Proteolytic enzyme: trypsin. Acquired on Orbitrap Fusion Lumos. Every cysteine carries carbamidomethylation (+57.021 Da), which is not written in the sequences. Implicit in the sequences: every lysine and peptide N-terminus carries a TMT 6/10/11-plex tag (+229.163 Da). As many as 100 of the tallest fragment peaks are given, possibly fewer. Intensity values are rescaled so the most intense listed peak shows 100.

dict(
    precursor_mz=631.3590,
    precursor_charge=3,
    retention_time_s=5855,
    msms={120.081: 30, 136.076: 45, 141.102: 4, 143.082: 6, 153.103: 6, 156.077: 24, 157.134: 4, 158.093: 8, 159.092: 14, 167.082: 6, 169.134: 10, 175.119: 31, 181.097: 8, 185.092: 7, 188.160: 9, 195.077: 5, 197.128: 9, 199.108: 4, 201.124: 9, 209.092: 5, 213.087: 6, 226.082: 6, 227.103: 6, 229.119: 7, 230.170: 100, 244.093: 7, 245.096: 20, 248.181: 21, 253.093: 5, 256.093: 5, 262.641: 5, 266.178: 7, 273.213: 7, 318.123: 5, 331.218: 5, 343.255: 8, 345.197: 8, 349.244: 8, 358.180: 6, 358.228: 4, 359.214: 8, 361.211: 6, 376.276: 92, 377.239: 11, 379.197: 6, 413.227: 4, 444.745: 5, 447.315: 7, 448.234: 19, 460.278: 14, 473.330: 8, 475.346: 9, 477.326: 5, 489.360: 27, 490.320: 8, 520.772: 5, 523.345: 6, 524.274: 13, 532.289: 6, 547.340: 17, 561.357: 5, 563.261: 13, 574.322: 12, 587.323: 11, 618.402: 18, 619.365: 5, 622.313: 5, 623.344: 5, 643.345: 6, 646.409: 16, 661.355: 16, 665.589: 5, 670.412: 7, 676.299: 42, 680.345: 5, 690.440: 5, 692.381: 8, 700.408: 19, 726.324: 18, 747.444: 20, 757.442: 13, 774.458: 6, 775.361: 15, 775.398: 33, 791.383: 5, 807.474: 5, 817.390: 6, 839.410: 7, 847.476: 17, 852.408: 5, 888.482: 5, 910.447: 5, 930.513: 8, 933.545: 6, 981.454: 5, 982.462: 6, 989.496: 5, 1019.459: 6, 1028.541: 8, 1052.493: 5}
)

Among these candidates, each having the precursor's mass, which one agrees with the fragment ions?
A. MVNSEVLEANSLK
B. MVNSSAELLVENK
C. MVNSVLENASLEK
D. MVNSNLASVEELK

The answer is D.

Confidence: high, 99%
Peak identities: intact tag (230.170) | b1 (361.211) | y1 (376.276) | b2 (460.278) | y2 (489.360) | b3 (574.322) | y3 (618.402) | b4-H2O (643.345) | b4 (661.355) | y4 (747.444) | b5 (775.398) | b6 (888.482) | y6 (933.545) | b8-H2O (1028.541)